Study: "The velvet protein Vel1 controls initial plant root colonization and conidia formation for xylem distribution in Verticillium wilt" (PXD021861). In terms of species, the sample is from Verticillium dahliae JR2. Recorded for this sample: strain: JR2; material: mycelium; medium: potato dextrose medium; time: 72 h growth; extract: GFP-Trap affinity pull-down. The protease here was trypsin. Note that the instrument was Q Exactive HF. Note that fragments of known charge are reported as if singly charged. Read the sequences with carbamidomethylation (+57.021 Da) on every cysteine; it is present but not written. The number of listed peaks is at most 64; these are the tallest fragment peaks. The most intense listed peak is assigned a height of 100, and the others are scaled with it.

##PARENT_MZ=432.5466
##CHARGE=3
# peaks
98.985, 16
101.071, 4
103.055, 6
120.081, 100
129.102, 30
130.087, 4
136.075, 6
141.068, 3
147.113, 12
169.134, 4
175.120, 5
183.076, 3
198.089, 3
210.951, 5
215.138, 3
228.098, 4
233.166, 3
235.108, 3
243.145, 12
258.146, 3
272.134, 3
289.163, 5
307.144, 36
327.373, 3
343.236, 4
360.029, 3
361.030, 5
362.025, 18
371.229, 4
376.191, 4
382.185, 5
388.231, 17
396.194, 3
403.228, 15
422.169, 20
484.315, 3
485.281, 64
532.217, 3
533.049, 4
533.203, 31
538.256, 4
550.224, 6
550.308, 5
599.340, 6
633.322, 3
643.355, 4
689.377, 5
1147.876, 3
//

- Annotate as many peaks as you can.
  * 120.081 = Imm-F
* 307.144 = y2
* 533.203 = y4-NH3
* 129.102 = y1-H2O
* 422.169 = y3
* 147.113 = y1
* 550.224 = y4
* 599.340 = b5
* 343.236 = a3
* 130.087 = y1-NH3
* 101.071 = Imm-Q
* 371.229 = b3
* 532.217 = y4-H2O
* 484.315 = b4
* 258.146 = internal KE

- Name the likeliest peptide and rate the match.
  IKELDFQDCK
P(correct): 99%

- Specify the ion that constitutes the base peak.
  You are looking at Imm-F at m/z 120.081, which corresponds to the immonium ion of phenylalanine.

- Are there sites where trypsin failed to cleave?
  No cut occurred after K2, so the count is 1.

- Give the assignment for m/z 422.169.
  mz=422.169; ion=y3; description=the last 3 residues (DCK), charge 1+

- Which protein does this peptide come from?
  Uncharacterized protein (VDGE_05932, A0A444RZJ4), residues 1198 to 1207; the same sequence is also encoded elsewhere (other genes: 1).